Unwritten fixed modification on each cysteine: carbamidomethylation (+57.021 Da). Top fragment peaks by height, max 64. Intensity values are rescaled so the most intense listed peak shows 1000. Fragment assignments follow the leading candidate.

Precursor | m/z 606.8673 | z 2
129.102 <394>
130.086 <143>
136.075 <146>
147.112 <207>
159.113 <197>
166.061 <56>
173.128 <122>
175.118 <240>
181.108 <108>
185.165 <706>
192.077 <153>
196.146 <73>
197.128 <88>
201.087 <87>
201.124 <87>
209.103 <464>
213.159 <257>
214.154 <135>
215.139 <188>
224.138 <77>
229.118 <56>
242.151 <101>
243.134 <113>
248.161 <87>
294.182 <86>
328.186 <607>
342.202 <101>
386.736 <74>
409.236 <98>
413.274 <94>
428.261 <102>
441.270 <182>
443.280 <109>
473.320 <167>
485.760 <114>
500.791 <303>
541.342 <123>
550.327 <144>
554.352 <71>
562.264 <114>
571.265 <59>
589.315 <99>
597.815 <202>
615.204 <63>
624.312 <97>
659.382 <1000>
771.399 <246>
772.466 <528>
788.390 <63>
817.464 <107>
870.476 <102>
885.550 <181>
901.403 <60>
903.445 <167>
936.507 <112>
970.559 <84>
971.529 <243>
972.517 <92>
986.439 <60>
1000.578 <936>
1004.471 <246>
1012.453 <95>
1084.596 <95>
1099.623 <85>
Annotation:
175.118 → y1
185.165 → a2
201.124 → internal DL-CO
213.159 → b2
229.118 → internal DL
328.186 → b3
342.202 → internal DLL
386.736 → y7 2+
413.274 → a4
441.270 → b4
443.280 → y8 2+
473.320 → y4
500.791 → y9 2+
550.327 → y10 2+
554.352 → b5
659.382 → y6
772.466 → y7
885.550 → y8
1000.578 → y9
Top candidate: LVDLLGEGLKR
Conf.: 99%
Modifications: none
Calculated mass: 1211.7238 Da
Precursor error: -3.1 ppm
Share of listed intensity explained: 50%
Bonds covered: 7 of 10
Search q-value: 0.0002
Measured neutral mass: 1211.720 Da

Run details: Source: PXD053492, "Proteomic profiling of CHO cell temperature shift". Material from Cricetulus griseus was analysed. Experimental condition: strain: CHO-K1 (monoclonal antibody producing); material: cells; medium: SFM-II; treatment: temperature shift to 31 °C. Proteins were proteolysed with trypsin. How were the spectra acquired? On Orbitrap Eclipse, using HCD.